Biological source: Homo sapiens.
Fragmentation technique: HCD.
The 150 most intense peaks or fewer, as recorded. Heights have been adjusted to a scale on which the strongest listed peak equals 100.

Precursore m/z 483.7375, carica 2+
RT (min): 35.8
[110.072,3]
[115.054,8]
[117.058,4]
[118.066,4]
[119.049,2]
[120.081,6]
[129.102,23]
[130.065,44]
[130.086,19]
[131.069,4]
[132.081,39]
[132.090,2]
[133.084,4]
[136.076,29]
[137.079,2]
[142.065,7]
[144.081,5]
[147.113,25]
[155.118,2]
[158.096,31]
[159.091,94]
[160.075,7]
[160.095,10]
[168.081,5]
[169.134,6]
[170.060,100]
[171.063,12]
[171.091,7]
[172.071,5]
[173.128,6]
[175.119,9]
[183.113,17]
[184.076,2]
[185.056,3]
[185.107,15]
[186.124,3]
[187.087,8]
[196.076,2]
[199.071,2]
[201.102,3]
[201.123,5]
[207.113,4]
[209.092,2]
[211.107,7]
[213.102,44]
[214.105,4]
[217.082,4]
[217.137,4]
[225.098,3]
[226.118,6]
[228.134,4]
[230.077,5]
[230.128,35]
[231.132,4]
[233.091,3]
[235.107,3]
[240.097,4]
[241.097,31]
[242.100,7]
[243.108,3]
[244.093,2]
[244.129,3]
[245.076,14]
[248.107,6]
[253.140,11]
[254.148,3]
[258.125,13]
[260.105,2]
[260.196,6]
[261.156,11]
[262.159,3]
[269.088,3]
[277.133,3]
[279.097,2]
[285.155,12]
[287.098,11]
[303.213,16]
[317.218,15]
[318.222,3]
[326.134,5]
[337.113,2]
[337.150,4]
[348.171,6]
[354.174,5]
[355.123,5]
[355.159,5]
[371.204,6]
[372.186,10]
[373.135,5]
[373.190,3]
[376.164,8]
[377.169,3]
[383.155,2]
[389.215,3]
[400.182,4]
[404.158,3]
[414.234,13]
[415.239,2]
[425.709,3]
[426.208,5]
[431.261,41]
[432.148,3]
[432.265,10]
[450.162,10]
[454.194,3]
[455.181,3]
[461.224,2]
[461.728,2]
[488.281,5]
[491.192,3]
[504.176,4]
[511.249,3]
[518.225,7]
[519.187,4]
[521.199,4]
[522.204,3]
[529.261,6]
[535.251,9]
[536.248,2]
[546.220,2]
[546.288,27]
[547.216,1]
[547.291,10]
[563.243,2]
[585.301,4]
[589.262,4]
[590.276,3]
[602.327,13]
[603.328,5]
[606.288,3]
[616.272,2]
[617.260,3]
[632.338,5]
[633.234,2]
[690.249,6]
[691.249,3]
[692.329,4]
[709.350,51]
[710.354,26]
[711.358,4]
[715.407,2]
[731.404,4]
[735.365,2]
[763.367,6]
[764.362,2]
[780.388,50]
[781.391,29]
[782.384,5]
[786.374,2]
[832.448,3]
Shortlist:
- WAYDNGIK (almost certain)
Modified residues: none
Formula: C45H63N11O13
Calculated monoisotopic mass: 965.4607 Da
Explained intensity: 43%
Bonds covered: 7 of 7
Protein: Carboxypeptidase A4 (CPA4, Q9UI42)
Location: 369-376
Species: Homo sapiens
Order not shown by the fragments: none
Marked peaks: y1 = 147.11, y2 = 260.20, y3 = 317.22, y4 = 431.26, y5 = 546.29, y6 = 709.35, y7 = 780.39, b2 = 258.13, y1-18 = 129.10, y1-17 = 130.09, y4-17 = 414.23, y5-17 = 529.26, y6-17 = 692.33, y7-17 = 763.37, b5-17 = 633.23, b6-17 = 690.25, a2 = 230.13, internal NGI = 285.16, internal DNG = 287.10, internal DNGI = 400.18, internal YDNG = 450.16, immonium Y = 136.08, immonium W = 159.09, immonium Y isotope = 137.08, immonium W isotope = 160.10, a2 isotope = 231.13, y3 isotope = 318.22, y4-17 isotope = 415.24, y4 isotope = 432.27, y5 isotope = 547.29, b6-17 isotope = 691.25, y6 isotope = 710.35, y6 2nd isotope = 711.36, y7 isotope = 781.39